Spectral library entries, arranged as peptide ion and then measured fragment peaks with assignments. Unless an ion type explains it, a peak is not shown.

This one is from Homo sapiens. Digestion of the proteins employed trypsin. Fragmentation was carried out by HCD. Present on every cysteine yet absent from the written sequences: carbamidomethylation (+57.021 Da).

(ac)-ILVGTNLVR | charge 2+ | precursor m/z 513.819
128.107 63 a1
175.120 8 y1
228.135 1 internal-NL
241.192 56 a2
251.176 2 b2-H2O
257.164 2 y2-NH3
269.187 30 b2
274.191 1 y2
368.257 2 b3
386.205 2 internal-GTNL
501.314 4 y4
602.364 6 y5
641.377 1 y6-H2O
659.385 69 y6
740.438 2 y7-H2O
741.425 3 y7-NH3
758.453 100 y7
871.540 29 y8
Confidence: 99%